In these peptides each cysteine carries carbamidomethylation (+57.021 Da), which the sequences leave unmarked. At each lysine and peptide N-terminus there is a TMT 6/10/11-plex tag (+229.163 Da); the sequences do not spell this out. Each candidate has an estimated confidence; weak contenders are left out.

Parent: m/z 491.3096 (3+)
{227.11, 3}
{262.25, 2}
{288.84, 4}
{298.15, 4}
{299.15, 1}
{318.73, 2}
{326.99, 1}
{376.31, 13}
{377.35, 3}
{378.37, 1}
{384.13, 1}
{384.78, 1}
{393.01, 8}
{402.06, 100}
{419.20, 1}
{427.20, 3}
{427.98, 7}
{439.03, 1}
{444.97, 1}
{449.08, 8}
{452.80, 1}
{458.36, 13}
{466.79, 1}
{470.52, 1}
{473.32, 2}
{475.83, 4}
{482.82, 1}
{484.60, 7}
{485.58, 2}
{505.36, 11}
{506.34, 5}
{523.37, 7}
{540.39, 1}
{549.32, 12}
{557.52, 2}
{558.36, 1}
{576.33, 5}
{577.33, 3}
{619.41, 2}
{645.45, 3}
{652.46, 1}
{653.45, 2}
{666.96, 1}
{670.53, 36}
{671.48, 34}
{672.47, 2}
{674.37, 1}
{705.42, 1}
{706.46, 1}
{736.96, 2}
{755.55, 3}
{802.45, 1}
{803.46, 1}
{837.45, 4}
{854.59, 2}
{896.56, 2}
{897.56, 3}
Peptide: DLVLPESLK
Match probability: 0.45
Competing matches: DLVLEPSLK 0.25
Two adjacent residues could be the other way round.
Peak identities (best match):
mz,ion
376.31,y(1)+
576.33,y(3)+
288.84,y(3)++
402.06,y(5)++
670.53,b(4)+
549.32,b(8)++
897.56,y(6)-H2O+
458.36,b(2)+ or y(6)++
377.35,y(1)+ iso1

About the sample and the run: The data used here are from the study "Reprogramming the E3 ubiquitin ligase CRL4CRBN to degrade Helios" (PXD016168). This sample is of Homo sapiens origin. Recorded for this sample: run type: fraction series; strain: Jurkat; material: cells; health: T-cell acute lymphoblastic leukemia cell line; time: 4 hours; tmt channels: vehicle (DMSO) x3, ALV1 1 µM, ALV2 1 µM; fraction: 7. Proteins were cut into peptides with trypsin. The instrument was Orbitrap Fusion Lumos, and the fragmentation method was CID. Fragments were measured at unit resolution, so match them within 0.5 m/z.